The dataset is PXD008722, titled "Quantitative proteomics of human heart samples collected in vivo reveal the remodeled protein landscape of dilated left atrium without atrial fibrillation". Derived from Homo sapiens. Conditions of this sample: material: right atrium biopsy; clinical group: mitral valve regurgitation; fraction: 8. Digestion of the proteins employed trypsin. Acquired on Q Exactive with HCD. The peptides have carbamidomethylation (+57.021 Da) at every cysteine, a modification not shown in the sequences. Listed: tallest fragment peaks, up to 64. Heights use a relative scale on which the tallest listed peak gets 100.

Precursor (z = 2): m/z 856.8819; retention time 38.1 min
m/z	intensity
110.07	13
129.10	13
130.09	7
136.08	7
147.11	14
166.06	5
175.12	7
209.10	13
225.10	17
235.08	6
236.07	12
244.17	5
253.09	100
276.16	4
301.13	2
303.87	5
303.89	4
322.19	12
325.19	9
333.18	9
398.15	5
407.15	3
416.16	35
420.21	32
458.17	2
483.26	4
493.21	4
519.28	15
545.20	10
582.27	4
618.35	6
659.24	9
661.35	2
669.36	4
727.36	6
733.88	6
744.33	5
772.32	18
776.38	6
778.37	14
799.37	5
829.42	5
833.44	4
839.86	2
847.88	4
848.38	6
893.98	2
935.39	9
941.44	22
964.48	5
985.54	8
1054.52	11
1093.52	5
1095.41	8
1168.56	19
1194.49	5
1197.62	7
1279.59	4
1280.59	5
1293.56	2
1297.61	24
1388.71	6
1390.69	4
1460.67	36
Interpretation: DHYENLYCVVSGEK - 99%
Mods: only the fixed ones
Chemical formula: C74H109N19O26S
Explained intensity: 76%
Cleavages seen: 13 of 13
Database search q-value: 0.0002
Precursor neutral mass: 1711.749 Da
What each peak is:
y1: 147.11
y2: 276.16
y3: 333.18
y4: 420.21
y5: 519.28
y6: 618.35
y7: 778.37
y8: 941.44
y9: 1054.52
y10: 1168.56
y11: 1297.61
y12: 1460.67
y13(2+): 799.37
b2: 253.09
b3: 416.16
b4: 545.20
b5: 659.24
b6: 772.32
b7: 935.39
b8: 1095.41
b9: 1194.49
b10: 1293.56
y1-H2O: 129.10
y1-NH3: 130.09
y11-H2O: 1279.59
y11-NH3: 1280.59
b2-H2O: 235.08
b3-H2O: 398.15
a2: 225.10
a6: 744.33
p-H2O(2+): 847.88
int(HY): 301.13
int(YEN): 407.15
imm(H): 110.07
imm(Y): 136.08
p-H2O(2+) iso1: 848.38